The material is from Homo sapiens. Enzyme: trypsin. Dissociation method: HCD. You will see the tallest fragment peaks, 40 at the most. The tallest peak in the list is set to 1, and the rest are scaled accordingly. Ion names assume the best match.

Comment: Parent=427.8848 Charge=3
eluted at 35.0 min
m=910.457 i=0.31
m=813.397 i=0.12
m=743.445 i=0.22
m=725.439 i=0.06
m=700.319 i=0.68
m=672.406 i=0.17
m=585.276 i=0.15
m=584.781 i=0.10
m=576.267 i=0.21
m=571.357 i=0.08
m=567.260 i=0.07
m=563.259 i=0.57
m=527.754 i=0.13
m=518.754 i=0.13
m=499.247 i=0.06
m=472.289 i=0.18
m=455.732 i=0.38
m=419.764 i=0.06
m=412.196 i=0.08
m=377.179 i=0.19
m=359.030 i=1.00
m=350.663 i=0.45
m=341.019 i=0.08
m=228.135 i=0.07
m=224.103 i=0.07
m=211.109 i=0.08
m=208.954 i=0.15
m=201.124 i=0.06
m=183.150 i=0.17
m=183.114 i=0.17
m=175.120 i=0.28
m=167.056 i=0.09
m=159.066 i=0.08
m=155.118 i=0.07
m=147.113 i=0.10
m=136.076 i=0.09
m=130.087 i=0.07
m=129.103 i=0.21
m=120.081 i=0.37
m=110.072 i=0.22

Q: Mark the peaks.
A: {"immonium H": 110.072, "y(1)": 175.120, "b(2)-NH3": 211.109, "b(2)": 228.135, "y(5)++": 350.663, "y(3)": 377.179, "y(7)++": 455.732, "y(8)++": 499.247, "y(9)-H2O++": 518.754, "y(9)++": 527.754, "y(4)": 563.259, "y(10)-NH3++": 576.267, "y(10)++": 584.781, "y(5)": 700.319, "y(6)": 813.397, "y(7)": 910.457}

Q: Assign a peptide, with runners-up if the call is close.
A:
* LNGSPIHWSDR | near certain, 99%

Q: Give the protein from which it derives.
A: Immunoglobulin-like domain-containing receptor 1 (ILDR1, Q86SU0), residues 408 to 418.

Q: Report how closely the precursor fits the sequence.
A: m/z calculated: 427.8827. Resulting error: +5.0 ppm.

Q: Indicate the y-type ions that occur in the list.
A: y1, y3, y4, y5, y6, y7, y8, y9 and y10.

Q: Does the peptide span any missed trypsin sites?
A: Zero missed sites.